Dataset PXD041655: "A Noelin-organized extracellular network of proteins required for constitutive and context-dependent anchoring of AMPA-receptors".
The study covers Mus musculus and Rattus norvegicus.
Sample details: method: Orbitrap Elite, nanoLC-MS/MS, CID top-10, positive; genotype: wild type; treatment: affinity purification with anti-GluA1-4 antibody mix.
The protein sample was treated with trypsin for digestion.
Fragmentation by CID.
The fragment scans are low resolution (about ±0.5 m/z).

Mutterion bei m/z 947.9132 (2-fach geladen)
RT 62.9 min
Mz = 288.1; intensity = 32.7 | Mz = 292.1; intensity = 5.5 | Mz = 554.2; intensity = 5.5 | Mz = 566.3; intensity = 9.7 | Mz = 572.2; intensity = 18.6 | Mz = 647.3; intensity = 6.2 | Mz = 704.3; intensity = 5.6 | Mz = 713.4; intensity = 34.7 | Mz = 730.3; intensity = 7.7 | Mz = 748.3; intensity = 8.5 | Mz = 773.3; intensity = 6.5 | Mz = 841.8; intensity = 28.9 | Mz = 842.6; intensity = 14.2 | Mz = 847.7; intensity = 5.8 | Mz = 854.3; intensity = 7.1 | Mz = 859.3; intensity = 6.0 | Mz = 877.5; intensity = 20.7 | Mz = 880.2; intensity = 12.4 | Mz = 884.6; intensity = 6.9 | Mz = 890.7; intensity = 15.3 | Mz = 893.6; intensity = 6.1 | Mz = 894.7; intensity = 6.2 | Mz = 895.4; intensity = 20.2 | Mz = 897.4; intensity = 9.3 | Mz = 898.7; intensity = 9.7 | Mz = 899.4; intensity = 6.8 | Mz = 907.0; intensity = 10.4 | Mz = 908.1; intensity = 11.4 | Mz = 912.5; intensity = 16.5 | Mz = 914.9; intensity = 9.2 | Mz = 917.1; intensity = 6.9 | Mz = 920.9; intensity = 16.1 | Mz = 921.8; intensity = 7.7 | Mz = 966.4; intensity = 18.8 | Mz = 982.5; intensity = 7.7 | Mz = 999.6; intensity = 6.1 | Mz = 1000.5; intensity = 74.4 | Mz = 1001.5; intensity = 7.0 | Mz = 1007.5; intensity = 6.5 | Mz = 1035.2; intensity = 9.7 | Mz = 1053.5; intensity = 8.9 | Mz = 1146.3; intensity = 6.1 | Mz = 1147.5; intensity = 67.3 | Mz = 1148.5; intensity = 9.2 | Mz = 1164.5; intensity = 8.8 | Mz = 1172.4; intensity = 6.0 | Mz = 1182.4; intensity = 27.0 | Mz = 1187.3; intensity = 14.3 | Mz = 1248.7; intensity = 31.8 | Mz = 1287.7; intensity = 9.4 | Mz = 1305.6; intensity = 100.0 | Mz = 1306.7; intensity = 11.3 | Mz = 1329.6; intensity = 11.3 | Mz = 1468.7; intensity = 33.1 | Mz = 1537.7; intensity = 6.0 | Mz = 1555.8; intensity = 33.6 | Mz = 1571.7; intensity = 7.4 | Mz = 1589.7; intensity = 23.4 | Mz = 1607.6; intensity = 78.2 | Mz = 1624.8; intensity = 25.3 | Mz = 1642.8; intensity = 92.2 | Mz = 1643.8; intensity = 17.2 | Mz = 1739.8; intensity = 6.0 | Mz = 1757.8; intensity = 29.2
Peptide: HDSSYGTFASEFYDLR
P(correct): 99%
Also possible: none
Molecular formula: C85H115N21O29
Monoisotopic mass: 1893.8170 Da
Error: -2.7 ppm
Bonds covered: 13 of 15
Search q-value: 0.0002
Protein: DOMON domain-containing protein FRRS1L (Frrs1l, B1AXV0)
Taxon: Mus musculus
Order taken from the database: Y13-D14, L15-R16
Marked peaks:
Mz = 288.1; intensity = 32.7; annotation = y2 | Mz = 292.1; intensity = 5.5; annotation = unknown | Mz = 554.2; intensity = 5.5; annotation = unknown | Mz = 566.3; intensity = 9.7; annotation = y4 | Mz = 572.2; intensity = 18.6; annotation = b5-H2O | Mz = 647.3; intensity = 6.2; annotation = b6 | Mz = 704.3; intensity = 5.6; annotation = unknown | Mz = 713.4; intensity = 34.7; annotation = y5 | Mz = 730.3; intensity = 7.7; annotation = b7-H2O | Mz = 748.3; intensity = 8.5; annotation = b7 | Mz = 773.3; intensity = 6.5; annotation = unknown | Mz = 841.8; intensity = 28.9; annotation = unknown | Mz = 842.6; intensity = 14.2; annotation = unknown | Mz = 847.7; intensity = 5.8; annotation = unknown | Mz = 854.3; intensity = 7.1; annotation = unknown | Mz = 859.3; intensity = 6.0; annotation = unknown | Mz = 877.5; intensity = 20.7; annotation = b8-H2O | Mz = 880.2; intensity = 12.4; annotation = unknown | Mz = 884.6; intensity = 6.9; annotation = unknown | Mz = 890.7; intensity = 15.3; annotation = unknown | Mz = 893.6; intensity = 6.1; annotation = unknown | Mz = 894.7; intensity = 6.2; annotation = unknown | Mz = 895.4; intensity = 20.2; annotation = b8 | Mz = 897.4; intensity = 9.3; annotation = unknown | Mz = 898.7; intensity = 9.7; annotation = unknown | Mz = 899.4; intensity = 6.8; annotation = unknown | Mz = 907.0; intensity = 10.4; annotation = unknown | Mz = 908.1; intensity = 11.4; annotation = unknown | Mz = 912.5; intensity = 16.5; annotation = y7-NH3 | Mz = 914.9; intensity = 9.2; annotation = unknown | Mz = 917.1; intensity = 6.9; annotation = unknown | Mz = 920.9; intensity = 16.1; annotation = unknown | Mz = 921.8; intensity = 7.7; annotation = unknown | Mz = 966.4; intensity = 18.8; annotation = b9 | Mz = 982.5; intensity = 7.7; annotation = y8-H2O | Mz = 999.6; intensity = 6.1; annotation = unknown | Mz = 1000.5; intensity = 74.4; annotation = y8 | Mz = 1001.5; intensity = 7.0; annotation = y8 isotope | Mz = 1007.5; intensity = 6.5; annotation = unknown | Mz = 1035.2; intensity = 9.7; annotation = unknown | Mz = 1053.5; intensity = 8.9; annotation = b10 | Mz = 1146.3; intensity = 6.1; annotation = unknown | Mz = 1147.5; intensity = 67.3; annotation = y9 | Mz = 1148.5; intensity = 9.2; annotation = y9 isotope | Mz = 1164.5; intensity = 8.8; annotation = b11-H2O | Mz = 1172.4; intensity = 6.0; annotation = unknown | Mz = 1182.4; intensity = 27.0; annotation = b11 | Mz = 1187.3; intensity = 14.3; annotation = unknown | Mz = 1248.7; intensity = 31.8; annotation = y10 | Mz = 1287.7; intensity = 9.4; annotation = unknown | Mz = 1305.6; intensity = 100.0; annotation = y11 | Mz = 1306.7; intensity = 11.3; annotation = y11 isotope | Mz = 1329.6; intensity = 11.3; annotation = b12 | Mz = 1468.7; intensity = 33.1; annotation = y12 | Mz = 1537.7; intensity = 6.0; annotation = y13-H2O | Mz = 1555.8; intensity = 33.6; annotation = y13 | Mz = 1571.7; intensity = 7.4; annotation = unknown | Mz = 1589.7; intensity = 23.4; annotation = b14-H2O | Mz = 1607.6; intensity = 78.2; annotation = b14 | Mz = 1624.8; intensity = 25.3; annotation = y14-H2O | Mz = 1642.8; intensity = 92.2; annotation = y14 | Mz = 1643.8; intensity = 17.2; annotation = y14 isotope | Mz = 1739.8; intensity = 6.0; annotation = y15-H2O | Mz = 1757.8; intensity = 29.2; annotation = y15